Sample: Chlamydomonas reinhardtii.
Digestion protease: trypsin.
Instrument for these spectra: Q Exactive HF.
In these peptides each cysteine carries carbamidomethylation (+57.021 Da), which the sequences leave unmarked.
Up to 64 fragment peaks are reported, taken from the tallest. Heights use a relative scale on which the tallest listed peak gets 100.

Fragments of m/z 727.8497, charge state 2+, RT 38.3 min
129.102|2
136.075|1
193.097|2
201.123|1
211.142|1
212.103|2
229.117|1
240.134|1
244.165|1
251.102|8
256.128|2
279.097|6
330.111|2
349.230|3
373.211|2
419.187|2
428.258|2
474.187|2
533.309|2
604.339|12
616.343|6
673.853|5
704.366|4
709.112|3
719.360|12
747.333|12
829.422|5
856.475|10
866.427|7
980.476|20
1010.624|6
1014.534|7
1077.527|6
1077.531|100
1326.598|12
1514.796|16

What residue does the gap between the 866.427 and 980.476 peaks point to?
They sit 114.049 apart, and that matches asparagine (N) (residue mass 114.043).

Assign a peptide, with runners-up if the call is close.
* DYVPNFDATAVSR | 0.99

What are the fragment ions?
533.309 y5, 604.339 y6, 719.360 y7, 866.427 y8, 980.476 y9, 1077.531 y10, 279.097 b2, 251.102 a2, 212.103 PN internal, 136.075 immonium Y